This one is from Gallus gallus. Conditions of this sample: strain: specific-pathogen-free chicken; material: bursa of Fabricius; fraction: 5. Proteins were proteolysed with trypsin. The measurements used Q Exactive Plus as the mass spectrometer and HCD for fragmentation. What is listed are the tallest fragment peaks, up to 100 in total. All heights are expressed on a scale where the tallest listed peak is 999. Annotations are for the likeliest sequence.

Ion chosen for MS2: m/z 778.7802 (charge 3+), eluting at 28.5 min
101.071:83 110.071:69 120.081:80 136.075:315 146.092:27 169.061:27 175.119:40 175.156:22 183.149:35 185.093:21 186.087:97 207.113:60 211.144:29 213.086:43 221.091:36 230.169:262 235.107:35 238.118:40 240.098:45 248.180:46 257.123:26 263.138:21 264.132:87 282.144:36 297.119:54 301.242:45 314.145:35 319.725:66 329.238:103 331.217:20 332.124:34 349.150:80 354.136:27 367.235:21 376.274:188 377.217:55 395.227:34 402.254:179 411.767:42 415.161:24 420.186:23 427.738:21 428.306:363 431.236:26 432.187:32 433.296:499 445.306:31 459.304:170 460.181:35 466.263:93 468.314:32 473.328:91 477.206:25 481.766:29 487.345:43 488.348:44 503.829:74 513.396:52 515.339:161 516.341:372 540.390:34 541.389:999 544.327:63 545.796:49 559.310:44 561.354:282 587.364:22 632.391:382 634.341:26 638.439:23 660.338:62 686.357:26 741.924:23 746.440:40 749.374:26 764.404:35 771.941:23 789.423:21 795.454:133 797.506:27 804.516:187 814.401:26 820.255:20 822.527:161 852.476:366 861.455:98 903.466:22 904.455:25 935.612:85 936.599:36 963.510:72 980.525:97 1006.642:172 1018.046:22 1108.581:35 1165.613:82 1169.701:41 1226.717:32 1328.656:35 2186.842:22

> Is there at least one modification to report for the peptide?
Yep: a TMT 6/10/11-plex tag on the N-terminus and a TMT 6/10/11-plex tag on K18.

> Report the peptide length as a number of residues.
The peptide is 18 residues long.

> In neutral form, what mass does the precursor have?
Neutral mass: 2333.319 Da; formula: (m/z − 1.00728) × 3.

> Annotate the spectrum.
376.274 = y(1) +K[TMT6plex], 433.296 = y(2) +G, 561.354 = y(3) +Q, 632.391 = y(4) +A, 795.454 = y(5) +Y, 852.476 = y(6) +G, 980.525 = y(7) +Q, 1108.581 = y(8) +Q, 1165.613 = y(9) +G, 329.238 = b(1) +[TMT6plex]-V, 428.306 = b(2) +V, 541.389 = b(3) +I, 638.439 = b(4) +P, 822.527 = b(6) +PS, 935.612 = b(7) +L, 1006.642 = b(8) +A, 1169.701 = b(9) +Y, 544.327 = y(3)-17, 963.510 = y(7)-17, 804.516 = b(6)-18, 301.242 = a(1), 513.396 = a(3), 183.149 = int. IP-28, 185.093 = int. PS, 186.087 = int. GQ, 207.113 = int. AY-28, 211.144 = int. IP, 221.091 = int. YG, 235.107 = int. AY, 257.123 = int. QQ, 264.132 = int. PPS-18, 282.144 = int. PPS, 314.145 = int. GQQ, 349.150 = int. YGQ, 395.227 = int. IPPS, 420.186 = int. AYGQ, 466.263 = int. PPSLA, 477.206 = int. YGQQ, 101.071 = Q immonium, 136.075 = Y immonium, 230.169 = whole tag

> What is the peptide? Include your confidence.
[TMT6plex]-VVIPPSLAYGQQGYAQGK[TMT6plex] (firm, 99%)